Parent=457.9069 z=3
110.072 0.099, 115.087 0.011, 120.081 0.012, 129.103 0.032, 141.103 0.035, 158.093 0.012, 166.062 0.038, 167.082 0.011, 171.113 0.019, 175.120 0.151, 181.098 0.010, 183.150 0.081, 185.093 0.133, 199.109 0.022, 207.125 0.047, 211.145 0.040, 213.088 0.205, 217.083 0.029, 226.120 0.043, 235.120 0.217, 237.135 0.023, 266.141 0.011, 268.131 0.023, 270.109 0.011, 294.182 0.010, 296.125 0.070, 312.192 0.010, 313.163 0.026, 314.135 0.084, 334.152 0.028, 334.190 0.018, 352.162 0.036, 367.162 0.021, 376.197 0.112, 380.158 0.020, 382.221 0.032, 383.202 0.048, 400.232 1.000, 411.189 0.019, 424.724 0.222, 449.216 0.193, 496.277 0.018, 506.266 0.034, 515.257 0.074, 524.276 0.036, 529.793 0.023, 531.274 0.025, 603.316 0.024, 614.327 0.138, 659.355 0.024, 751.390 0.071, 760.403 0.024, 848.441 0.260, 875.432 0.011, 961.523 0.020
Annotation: {"175.120": "y1 +R", "400.232": "y3 +PQ", "515.257": "y4 +D", "614.327": "y5 +V", "751.390": "y6 +H", "376.197": "y6^2", "848.441": "y7 +P", "424.724": "y7^2", "961.523": "y8 +L", "529.793": "y9^2 +P", "213.088": "b2 +PD", "314.135": "b3 +T", "411.189": "b4 +P", "524.276": "b5 +L", "158.093": "y1-NH3", "382.221": "y3-H2O", "383.202": "y3-NH3", "296.125": "b3-H2O", "506.266": "b5-H2O", "603.316": "b6-H2O", "185.093": "a2", "496.277": "a5", "171.113": "internal TP-CO", "181.098": "internal TP-H2O", "183.150": "internal PL-CO", "199.109": "internal TP", "207.125": "internal PH-CO", "211.145": "internal PL", "217.083": "internal DT", "226.120": "internal PQ", "235.120": "internal PH", "237.135": "internal HV", "294.182": "internal TPL-H2O", "312.192": "internal TPL", "334.190": "internal PHV", "352.162": "internal HVD", "449.216": "internal PHVD", "659.355": "internal PLPHVD", "110.072": "Imm-H"}
Best candidate: PDTPLPHVDPQR
Est. probability: 99%
Modifications: none
Mass error: +3.4 ppm
Matched intensity: 92%
Bonds covered: 9 of 11
Protein: 7-alpha-hydroxycholest-4-en-3-one 12-alpha-hydroxylase (CYP8B1, Q9UNU6)
Taxon: Homo sapiens
Residues whose order the peaks leave open: P1-D2, P10-Q11

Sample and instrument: The sample analysed here came from Homo sapiens. For these spectra the fragmentation method was HCD.